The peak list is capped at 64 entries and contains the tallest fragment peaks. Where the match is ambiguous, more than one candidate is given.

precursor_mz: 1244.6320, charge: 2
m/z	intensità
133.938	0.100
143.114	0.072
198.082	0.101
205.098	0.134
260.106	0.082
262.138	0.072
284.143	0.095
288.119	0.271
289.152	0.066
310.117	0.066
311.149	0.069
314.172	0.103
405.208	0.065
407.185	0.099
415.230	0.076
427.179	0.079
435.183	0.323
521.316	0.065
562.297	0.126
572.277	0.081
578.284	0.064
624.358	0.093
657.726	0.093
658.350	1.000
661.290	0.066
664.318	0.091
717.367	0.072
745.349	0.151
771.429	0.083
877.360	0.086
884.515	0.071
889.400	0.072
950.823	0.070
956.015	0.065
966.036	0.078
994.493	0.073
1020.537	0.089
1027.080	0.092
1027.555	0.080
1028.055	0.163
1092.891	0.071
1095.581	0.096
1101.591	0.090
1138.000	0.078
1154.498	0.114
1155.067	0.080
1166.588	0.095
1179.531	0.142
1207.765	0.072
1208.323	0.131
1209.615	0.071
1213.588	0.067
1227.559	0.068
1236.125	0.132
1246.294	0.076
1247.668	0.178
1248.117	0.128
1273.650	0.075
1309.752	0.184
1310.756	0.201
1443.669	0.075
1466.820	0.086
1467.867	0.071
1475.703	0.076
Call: SEAFPTENFGVPLAGSLIPWIDK
How sure: 90%
Modifications: none
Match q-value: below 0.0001
Protein: Aspartate-semialdehyde dehydrogenase (asd, Q88LE4)
Protein positions: 210-232
Taxon: Pseudomonas putida
Precursor neutral mass: 2487.249 Da
Order not shown by the fragments: S1-A3, P5-V11, P12-S16, P19-I21, D22-K23
Annotated peaks: y2 = 262.138, b3 = 288.119, b4 = 435.183, y5 = 658.350, y6 = 771.429, y7 = 884.515, y19^2 = 1027.555, y19^2 13C = 1028.055, b11 = 1179.531, precursor-NH3^2 = 1236.125, y12 = 1309.752, y12 13C = 1310.756, b14-NH3 = 1443.669

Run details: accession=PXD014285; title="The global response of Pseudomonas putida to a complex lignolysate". The origin of the sample is Pseudomonas putida KT2440. Experimental condition: strain: KT2440; material: cell pellet; time: 10 hours. The peptides come from proteins digested with trypsin. The measurements were made on 6550 iFunnel Q-TOF LC/MS.